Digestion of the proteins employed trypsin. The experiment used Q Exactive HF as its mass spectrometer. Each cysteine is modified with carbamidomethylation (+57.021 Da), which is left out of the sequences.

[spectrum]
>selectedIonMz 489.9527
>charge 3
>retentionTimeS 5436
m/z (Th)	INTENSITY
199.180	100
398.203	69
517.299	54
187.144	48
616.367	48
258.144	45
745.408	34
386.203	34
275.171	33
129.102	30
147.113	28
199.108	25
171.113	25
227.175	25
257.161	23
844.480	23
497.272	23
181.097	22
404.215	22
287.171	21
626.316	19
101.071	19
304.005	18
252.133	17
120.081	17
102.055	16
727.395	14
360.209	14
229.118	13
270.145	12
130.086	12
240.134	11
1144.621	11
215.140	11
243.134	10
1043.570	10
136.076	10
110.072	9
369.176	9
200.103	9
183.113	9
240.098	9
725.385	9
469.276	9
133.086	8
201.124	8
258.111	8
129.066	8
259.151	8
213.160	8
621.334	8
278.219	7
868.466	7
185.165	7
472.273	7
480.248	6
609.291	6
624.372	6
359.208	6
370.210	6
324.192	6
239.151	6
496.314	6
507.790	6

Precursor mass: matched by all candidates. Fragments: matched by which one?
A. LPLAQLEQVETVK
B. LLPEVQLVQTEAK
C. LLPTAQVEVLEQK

C

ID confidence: secure
Labelled peaks:
- 199.180: a2
- 398.203: int(PTAQ)
- 517.299: y4
- 616.367: y5
- 258.144: y2-NH3
- 745.408: y6
- 386.203: y3-H2O
- 275.171: y2
- 129.102: y1-H2O
- 147.113: y1
- 199.108: int(PT)
- 171.113: int(PT-CO)
- 227.175: b2
- 257.161: y2-H2O
- 844.480: y7
- 497.272: int(PTAQV)
- 181.097: int(PT-H2O)
- 404.215: y3
- 626.316: int(PTAQVE)
- 101.071: imm(Q)
- 252.133: int(PTA-H2O)
- 102.055: imm(E)
- 727.395: y6-H2O
- 229.118: int(VE)
- 270.145: int(PTA)
- 130.086: y1-NH3
- 1144.621: y10
- 215.140: int(LE-CO)
- 243.134: int(LE)
- 1043.570: y9
- 200.103: int(AQ)
- 240.098: int(EQ-H2O)
- 201.124: int(VE-CO)
- 258.111: int(EQ)
- 259.151: y4^2+
- 213.160: int(VL)
- 621.334: y11^2+
- 185.165: int(VL-CO)
- 624.372: b6
- 496.314: b5